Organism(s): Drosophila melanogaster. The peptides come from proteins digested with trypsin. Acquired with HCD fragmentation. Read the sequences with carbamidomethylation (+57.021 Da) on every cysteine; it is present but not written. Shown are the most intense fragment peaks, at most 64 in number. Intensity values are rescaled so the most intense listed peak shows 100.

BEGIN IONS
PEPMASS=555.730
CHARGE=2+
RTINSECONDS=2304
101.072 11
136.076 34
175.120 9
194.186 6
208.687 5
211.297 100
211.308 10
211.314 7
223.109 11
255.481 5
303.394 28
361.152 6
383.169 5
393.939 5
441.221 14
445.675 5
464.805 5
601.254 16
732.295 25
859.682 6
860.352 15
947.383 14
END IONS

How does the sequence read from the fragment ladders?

Taking the precursor at m/z 555.730 with its charge of 2+, we get a neutral mass of 1109.445 Da.

y ladder, read from the C-terminal end, beginning with water plus a proton (19.018):
y1 175.120: +156.102 = R
y3 441.221: +266.101 = a gap consistent with E + H
y4 601.254: +160.033 = C(+57.02)
y5 732.295: +131.041 = M
y6 860.352: +128.057 = Q
y7 947.383: +87.031 = S
What is left from the last y ion to MH+: 163.07 = Y

These steps get as far as YSQMC<266.101>R, leaving the gaps open.

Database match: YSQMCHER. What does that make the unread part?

266.101 = HE (calculated 266.102)
Whole peptide: calculated 1109.438 Da, measured 1109.445.

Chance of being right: 99%
Fragment assignments: 136.076 is imm(Y), 732.295 is y5, 601.254 is y4, 860.352 is y6, 947.383 is y7, 441.221 is y3, 101.072 is imm(Q), 223.109 is a2, 175.120 is y1, 361.152 is b3-H2O